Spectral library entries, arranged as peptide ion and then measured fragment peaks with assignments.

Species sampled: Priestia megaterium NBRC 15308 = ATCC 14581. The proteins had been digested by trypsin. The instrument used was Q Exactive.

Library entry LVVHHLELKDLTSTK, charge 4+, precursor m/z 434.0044
698.42:12.5
667.34:53.3
664.35:25.1 = y6
642.86:7.5 = y11++
626.40:11.0
604.35:8.3
549.32:10.3 = y5
504.28:21.4
491.27:14.7
436.24:9.9 = y4
400.25:36.7
380.19:8.1 = int HLE
374.20:7.2
364.02:8.4
362.18:9.9 = int HLE-H2O
362.02:9.7
335.19:17.7 = y3
288.20:29.2
275.13:17.0
251.15:26.1
249.10:9.8
248.16:9.9 = y2
237.13:22.6
223.16:14.3
220.11:12.9
215.14:18.2
213.16:7.7 = b2
201.12:14.1
197.13:22.8
185.16:48.0 = a2
175.12:48.5
173.13:82.2
171.15:9.3
166.06:14.2
155.08:12.8
147.11:34.3 = y1
136.08:50.2
130.09:30.1 = y1-NH3
129.10:100.0 = y1-H2O
120.08:16.7
Conf.: almost certain, 99%

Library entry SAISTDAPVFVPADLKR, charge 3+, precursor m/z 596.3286
1141.67:24.0 = y10
1044.62:6.5 = y9
945.55:32.6 = y8
852.45:6.8
845.48:11.4
798.48:18.5 = y7
699.41:100.0 = y6
659.40:19.5
560.33:26.3
531.30:25.8
489.29:6.9
441.14:12.9
432.24:22.0
416.30:25.6 = y3
397.21:6.0 = int PADL
361.20:5.9
357.07:10.8
344.20:19.6 = int PVF
304.11:8.1 = int STD
286.10:7.5 = int STD-H2O
285.00:10.9
284.12:9.8 = int DAP
258.12:7.8
228.13:9.4
201.12:8.2 = int IS
200.14:22.3 = y3-NH3++
197.13:18.5 = int PV
185.16:9.0
183.11:8.9 = int IS-H2O
175.12:29.1 = y1
173.13:8.1 = int IS-CO
169.13:19.7 = int PV-CO
159.09:47.8
159.08:13.8 = b2
158.09:5.7 = y1-NH3
136.08:5.8
132.08:10.1
131.08:20.4 = a2
130.07:8.4
129.10:9.1
Conf.: almost certain, 99%